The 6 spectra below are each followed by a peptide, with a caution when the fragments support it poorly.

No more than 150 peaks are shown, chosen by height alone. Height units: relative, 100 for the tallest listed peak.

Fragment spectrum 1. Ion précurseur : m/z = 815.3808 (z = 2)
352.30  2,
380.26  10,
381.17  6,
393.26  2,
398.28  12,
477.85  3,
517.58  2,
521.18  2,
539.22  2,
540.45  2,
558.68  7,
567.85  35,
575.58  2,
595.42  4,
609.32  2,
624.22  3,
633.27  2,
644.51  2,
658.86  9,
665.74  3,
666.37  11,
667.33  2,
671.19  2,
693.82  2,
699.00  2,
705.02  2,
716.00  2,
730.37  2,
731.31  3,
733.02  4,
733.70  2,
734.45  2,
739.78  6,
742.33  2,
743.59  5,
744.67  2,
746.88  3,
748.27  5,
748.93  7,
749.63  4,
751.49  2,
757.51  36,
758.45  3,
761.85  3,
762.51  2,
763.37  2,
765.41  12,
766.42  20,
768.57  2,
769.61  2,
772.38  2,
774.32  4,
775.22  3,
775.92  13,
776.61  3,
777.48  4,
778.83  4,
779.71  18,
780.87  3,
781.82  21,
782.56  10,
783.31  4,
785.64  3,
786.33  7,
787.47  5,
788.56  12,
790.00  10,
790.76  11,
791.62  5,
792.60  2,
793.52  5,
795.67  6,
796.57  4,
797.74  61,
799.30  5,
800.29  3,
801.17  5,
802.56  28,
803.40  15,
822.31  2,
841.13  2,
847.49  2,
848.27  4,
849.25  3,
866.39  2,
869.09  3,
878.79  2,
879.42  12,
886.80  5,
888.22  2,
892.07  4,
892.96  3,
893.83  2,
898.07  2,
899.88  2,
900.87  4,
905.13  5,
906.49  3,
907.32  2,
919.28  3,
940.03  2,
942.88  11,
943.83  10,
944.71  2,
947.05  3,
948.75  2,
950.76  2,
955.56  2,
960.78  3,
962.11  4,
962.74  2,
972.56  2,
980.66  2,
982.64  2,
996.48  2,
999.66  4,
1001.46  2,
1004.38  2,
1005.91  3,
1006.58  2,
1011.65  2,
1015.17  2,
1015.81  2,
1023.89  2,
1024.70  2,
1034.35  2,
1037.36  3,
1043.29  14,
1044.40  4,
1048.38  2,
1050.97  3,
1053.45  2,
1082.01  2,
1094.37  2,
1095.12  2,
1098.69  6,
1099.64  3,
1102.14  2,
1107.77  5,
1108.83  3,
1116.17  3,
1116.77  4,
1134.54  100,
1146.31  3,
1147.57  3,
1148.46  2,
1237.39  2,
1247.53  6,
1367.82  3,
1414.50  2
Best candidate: QSS(ph)LPGTGGVASDFVK [more likely than not, 75%]; or QS(ph)SLPGTGGVASDFVK [less likely, 25%]
Precursor neutral mass: 1628.747 Da
Matched peaks for the leading candidate:
y3 393.26
b4-H3PO4 398.28
y12 2+ 567.85
y5 595.42
y14-H3PO4 2+ 658.86
y6 666.37
y6 iso1 667.33
y7 765.41
precursor-H3PO4 2+ 766.42
b9-NH3 848.27
b9-NH3 iso1 849.25
b10-H3PO4 866.39
y9 879.42
y12 1134.54

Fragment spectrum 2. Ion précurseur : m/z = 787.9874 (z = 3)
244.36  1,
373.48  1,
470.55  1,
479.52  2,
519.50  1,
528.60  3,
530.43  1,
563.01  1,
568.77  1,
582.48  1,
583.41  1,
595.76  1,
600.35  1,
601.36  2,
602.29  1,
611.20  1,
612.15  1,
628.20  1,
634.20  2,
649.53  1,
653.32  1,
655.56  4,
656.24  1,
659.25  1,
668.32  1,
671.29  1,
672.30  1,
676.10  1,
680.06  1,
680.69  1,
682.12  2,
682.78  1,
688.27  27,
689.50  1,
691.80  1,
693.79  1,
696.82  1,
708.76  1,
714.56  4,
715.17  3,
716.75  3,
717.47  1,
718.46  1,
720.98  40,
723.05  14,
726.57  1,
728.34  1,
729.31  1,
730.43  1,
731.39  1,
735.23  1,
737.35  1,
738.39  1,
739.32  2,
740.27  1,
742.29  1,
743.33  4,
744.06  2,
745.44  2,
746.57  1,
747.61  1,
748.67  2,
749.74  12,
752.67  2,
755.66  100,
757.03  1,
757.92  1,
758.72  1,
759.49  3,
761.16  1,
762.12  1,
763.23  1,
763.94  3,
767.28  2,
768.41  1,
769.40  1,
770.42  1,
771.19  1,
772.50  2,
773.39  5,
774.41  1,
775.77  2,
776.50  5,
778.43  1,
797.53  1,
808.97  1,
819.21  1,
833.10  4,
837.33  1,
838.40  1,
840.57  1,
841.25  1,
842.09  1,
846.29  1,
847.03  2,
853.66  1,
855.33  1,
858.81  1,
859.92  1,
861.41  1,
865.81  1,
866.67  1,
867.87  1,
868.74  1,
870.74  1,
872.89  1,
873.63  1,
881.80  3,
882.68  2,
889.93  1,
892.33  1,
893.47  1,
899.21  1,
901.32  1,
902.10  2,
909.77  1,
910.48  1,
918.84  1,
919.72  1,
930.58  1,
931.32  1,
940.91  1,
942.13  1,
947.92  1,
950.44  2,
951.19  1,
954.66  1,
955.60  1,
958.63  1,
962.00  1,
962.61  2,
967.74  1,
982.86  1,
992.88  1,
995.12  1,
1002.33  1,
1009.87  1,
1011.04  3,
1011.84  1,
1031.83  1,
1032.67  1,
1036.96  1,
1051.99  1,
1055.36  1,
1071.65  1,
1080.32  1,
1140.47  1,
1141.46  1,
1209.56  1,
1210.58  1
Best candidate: SDPYHATTGPLS(ph)PSKDC(cam)GS(ph)PK [highly likely, 85%]; or SDPYHATTGPLSPS(ph)KDC(cam)GS(ph)PK [less likely, 10%]
Precursor neutral mass: 2360.940 Da
Matched peaks for the leading candidate:
y17-H3PO4 3+ 601.36
y19-H3PO4 3+ or y18 3+ 688.27
y12 2+ 716.75
y19 3+ 720.98
y6 743.33
y13 2+ 745.44
precursor-H3PO4 3+ 755.66
y7-H3PO4 773.39
y7-H3PO4 iso1 774.41
y16-H3PO4 2+ 833.10
y16 2+ 881.80
y17 2+ 950.44
b19-H3PO4 2+ 1011.04

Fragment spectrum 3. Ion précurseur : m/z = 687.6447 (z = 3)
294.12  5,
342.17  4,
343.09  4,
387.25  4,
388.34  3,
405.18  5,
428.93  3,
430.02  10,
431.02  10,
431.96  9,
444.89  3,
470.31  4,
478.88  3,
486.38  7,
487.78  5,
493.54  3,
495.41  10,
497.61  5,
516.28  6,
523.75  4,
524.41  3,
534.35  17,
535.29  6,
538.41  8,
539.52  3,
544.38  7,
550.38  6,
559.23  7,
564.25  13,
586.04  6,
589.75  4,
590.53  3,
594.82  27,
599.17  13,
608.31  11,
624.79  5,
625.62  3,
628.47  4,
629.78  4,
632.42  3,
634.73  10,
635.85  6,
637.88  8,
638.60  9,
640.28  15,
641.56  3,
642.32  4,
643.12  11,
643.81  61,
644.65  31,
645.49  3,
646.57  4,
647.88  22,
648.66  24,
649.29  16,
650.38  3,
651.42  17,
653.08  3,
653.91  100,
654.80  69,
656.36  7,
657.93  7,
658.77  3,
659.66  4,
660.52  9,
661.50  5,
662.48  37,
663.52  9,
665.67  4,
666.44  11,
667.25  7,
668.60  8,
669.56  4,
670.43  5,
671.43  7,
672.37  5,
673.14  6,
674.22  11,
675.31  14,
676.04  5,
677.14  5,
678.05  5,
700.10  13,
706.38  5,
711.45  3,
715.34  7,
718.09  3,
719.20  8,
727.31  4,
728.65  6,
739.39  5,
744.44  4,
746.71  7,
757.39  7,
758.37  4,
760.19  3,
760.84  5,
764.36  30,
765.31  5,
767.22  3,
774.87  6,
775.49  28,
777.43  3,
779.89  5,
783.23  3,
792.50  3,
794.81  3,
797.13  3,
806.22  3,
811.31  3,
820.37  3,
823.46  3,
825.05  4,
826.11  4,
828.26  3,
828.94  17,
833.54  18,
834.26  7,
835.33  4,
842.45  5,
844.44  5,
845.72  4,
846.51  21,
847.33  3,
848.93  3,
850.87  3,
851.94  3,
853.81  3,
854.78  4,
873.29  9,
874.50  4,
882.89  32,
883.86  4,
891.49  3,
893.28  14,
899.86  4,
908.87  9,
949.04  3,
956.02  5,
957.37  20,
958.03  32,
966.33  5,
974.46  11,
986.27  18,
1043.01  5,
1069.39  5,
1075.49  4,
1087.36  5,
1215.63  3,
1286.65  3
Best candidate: RSYSS(ph)PDITQALQEEEK [about even, 55%]; or RSYS(ph)SPDITQALQEEEK [less likely, 20%]; or RS(ph)YSSPDITQALQEEEK [less likely, 20%]
Precursor neutral mass: 2059.912 Da
Matched peaks for the leading candidate:
b8-H3PO4 2+ 444.89
b9-H3PO4 2+ 495.41
y4 534.35
y4 iso1 535.29
y9 2+ 538.41
y10 2+ or b11-H3PO4 2+ 594.82
b10 2+ 608.31
b11 2+ 643.81
b12-H3PO4 2+ 651.42
y5 662.48
y5 iso1 663.52
b13 2+ 764.36
y6 775.49
b14 2+ 828.94
b15-H3PO4 2+ 844.44
y7 846.51
y7 iso1 847.33
b7 873.29
b16 2+ 958.03
y8 974.46
b10 1215.63
b11 1286.65

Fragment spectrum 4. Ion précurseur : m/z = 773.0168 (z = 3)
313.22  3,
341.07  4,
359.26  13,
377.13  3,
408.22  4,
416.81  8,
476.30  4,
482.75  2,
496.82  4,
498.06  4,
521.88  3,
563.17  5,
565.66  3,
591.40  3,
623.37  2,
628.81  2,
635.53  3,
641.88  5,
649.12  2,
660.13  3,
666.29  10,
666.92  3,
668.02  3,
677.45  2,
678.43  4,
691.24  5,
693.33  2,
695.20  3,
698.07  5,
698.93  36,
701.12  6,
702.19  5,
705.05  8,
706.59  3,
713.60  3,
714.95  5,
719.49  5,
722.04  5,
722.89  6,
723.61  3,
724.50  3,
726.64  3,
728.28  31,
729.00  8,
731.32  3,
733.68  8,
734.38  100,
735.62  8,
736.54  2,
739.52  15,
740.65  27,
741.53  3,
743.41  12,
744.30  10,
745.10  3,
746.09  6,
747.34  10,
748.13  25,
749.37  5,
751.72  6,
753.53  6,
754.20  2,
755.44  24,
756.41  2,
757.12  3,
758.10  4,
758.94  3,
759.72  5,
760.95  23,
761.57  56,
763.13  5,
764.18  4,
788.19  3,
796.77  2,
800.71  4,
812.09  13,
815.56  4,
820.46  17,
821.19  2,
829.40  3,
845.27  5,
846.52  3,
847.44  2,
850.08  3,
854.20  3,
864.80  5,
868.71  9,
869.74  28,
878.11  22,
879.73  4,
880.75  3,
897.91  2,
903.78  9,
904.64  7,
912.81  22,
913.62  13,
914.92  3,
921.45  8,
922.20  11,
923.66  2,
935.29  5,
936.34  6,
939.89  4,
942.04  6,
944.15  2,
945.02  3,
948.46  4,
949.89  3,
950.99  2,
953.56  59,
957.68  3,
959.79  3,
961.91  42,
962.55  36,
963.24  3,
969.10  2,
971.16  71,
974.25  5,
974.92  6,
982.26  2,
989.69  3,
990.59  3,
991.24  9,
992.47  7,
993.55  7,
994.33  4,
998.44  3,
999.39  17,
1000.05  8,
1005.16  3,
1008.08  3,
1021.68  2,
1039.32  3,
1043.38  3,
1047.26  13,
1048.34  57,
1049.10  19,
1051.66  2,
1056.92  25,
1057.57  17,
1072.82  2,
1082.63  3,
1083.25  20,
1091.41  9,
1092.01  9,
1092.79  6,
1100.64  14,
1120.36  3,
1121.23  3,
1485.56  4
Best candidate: QRDLYRPLSS(ph)DDLDSVGDSV [about even, 45%]; or QRDLYRPLS(ph)SDDLDSVGDSV [about even, 40%]; or QRDLY(ph)RPLSSDDLDSVGDSV [less likely, 5%]; or QRDLYRPLSSDDLDS(ph)VGDSV [less likely, 5%]
Precursor neutral mass: 2316.029 Da
Matched peaks for the leading candidate:
y4-H2O 359.26
y4 377.13
y5 476.30
y6 563.17
y7 678.43
b12-H3PO4 2+ 714.95
b19 3+ 734.38
precursor-H3PO4 3+ 740.65
b13 2+ 820.46
b14 2+ 878.11
b15 2+ 921.45
b16-H3PO4 2+ 922.20
b16-H2O 2+ 961.91
b16 2+ 971.16
b17 2+ 999.39
b18-H2O 2+ or b18-NH3 2+ 1048.34
b19-H3PO4 2+ 1051.66
b18 2+ 1056.92
b19-H2O 2+ 1091.41
b19 2+ 1100.64
y14 1485.56

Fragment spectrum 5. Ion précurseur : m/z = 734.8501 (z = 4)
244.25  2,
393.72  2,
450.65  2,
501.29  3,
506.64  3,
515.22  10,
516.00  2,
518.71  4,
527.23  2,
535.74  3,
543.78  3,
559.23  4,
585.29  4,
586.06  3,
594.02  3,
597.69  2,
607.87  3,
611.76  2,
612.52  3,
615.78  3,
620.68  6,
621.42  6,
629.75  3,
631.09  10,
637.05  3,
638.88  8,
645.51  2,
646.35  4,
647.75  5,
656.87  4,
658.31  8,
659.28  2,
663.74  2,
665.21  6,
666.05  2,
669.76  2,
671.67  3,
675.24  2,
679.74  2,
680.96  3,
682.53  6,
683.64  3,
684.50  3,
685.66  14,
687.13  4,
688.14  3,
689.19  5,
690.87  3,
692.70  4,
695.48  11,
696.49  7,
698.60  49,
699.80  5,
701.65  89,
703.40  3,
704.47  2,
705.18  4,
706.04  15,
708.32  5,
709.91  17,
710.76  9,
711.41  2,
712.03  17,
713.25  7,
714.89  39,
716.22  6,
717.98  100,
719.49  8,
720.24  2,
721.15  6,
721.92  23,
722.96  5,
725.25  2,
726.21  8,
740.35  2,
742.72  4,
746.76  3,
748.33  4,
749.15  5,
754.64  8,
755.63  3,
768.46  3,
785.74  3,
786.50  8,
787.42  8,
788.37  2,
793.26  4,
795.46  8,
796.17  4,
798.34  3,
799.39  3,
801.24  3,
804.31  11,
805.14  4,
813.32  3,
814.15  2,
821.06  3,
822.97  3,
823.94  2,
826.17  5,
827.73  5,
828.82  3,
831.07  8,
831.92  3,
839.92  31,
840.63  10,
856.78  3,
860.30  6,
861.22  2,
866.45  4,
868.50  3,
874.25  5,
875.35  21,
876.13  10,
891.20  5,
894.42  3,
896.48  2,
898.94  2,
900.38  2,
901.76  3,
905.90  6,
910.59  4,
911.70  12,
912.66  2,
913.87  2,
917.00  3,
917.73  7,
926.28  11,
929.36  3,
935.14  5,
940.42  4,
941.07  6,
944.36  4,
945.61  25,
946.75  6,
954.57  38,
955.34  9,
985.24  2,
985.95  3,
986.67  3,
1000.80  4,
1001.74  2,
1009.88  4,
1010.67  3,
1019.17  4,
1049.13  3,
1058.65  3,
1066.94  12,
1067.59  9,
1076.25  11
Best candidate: VSKDEVQNEGTAAESDS(ph)PLKEDGLLPK [highly likely, 95%]
Precursor neutral mass: 2935.371 Da
Matched peaks:
y2 244.25
b9 2+ 515.22
b5 559.23
y11 2+ 638.88
b6 658.31
b6 iso1 659.28
y20 3+ 717.98
b7 786.50
y14-H2O 2+ 795.46
y14 2+ or b22 3+ 804.31
y15 2+ 839.92
y16 2+ 875.35
b8 900.38
y17 2+ 926.28
y18-H2O 2+ 945.61
y18 2+ 954.57
y20 2+ 1076.25

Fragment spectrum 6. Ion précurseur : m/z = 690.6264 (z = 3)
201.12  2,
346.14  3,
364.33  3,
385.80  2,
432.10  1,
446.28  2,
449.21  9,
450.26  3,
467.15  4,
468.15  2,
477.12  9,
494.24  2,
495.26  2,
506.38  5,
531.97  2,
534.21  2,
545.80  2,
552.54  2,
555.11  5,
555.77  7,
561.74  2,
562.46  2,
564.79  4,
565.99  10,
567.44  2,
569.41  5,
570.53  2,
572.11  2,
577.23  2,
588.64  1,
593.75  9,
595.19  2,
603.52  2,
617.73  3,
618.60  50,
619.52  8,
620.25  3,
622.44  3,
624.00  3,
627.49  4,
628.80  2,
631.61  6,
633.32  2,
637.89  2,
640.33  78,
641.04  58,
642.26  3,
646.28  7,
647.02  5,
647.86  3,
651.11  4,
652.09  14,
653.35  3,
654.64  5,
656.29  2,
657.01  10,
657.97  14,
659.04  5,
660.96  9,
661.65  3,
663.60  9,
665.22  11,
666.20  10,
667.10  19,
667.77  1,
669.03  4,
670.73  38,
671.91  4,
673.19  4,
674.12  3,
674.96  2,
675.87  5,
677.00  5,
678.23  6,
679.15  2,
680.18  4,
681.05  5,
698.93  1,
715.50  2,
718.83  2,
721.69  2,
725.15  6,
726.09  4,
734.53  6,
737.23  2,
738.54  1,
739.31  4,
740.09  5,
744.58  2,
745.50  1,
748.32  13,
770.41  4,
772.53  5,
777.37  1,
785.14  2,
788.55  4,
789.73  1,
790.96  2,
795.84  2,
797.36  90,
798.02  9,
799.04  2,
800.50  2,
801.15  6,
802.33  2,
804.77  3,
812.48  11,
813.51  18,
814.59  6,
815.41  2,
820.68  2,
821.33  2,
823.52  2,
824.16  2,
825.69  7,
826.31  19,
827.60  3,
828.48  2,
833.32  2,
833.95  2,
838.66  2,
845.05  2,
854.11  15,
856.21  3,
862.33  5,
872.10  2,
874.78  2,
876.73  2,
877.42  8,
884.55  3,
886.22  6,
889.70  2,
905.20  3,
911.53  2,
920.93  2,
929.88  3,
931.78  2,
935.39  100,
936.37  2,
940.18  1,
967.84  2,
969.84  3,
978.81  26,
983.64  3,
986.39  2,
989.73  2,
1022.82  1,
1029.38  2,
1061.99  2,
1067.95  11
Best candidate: ISYIPDEEVSS(ph)PS(ph)PPHR [more likely than not, 65%]; or ISYIPDEEVS(ph)SPS(ph)PPHR [less likely, 30%]
Precursor neutral mass: 2068.857 Da
Matched peaks for the leading candidate:
b3 364.33
a4 449.21
b4 477.12
y4 506.38
precursor-H3PO4 3+ 657.97
y5 673.19
y13-H3PO4 2+ 748.32
y6 770.41
y13 2+ 797.36
y14 2+ 854.11
y15 2+ 935.39
y16 2+ 978.81

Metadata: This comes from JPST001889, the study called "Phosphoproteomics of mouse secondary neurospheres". The sample was sourced from Mus musculus. The study asks whether chitinase-like protein 3 (CHIL3), secreted by endothelial colony-forming cells, acts as a niche factor for neural stem cells. Mouse secondary neurospheres were cultured with recombinant CHIL3 or with control medium plus FGF-2 and EGF for 3 or 7 days, and their phosphoproteomes were compared by label-free nanoLC-MS/MS. Digestion was done with trypsin. MS instrument: LTQ Orbitrap. Fragment tolerance: 0.5 m/z.